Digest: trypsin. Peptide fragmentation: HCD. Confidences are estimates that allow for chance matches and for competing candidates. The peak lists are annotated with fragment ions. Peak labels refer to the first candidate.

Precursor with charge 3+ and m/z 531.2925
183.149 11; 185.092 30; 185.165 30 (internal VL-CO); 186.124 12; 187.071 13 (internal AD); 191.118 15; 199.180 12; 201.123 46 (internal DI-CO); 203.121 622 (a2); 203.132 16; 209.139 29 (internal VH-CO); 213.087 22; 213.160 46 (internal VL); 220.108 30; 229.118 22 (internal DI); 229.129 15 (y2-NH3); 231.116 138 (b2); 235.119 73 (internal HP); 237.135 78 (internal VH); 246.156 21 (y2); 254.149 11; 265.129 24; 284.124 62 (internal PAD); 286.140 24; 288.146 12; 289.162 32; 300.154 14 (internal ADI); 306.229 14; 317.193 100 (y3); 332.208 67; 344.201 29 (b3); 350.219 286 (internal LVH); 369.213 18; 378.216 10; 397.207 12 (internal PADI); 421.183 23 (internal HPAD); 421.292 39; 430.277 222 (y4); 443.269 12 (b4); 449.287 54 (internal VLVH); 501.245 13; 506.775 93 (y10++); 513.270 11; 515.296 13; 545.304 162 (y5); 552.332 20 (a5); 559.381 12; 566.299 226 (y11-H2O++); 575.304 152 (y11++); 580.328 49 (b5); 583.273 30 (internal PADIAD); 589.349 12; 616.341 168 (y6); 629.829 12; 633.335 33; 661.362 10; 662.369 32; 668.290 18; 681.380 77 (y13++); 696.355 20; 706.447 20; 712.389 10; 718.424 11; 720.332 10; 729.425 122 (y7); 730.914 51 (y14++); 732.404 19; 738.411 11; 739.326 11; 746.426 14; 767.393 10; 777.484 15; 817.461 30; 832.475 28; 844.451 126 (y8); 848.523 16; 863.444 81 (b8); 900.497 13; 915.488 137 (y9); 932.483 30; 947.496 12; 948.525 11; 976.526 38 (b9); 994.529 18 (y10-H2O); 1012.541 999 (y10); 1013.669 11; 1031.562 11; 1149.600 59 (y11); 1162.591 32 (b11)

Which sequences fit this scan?
MVLVHPADIADIAAR - confident

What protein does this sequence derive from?
NmrA-like domain-containing protein (CT1084, Q8KDG6), residues 174 to 188.

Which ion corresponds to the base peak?
The m/z 1012.541 peak is y10, meaning the last 10 residues (PADIADIAAR), charge 1+.

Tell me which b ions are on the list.
b2, b3, b4, b5, b8, b9 and b11.

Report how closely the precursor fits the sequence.
Referenced to the computed m/z of 531.2923, the error is +0.3 ppm.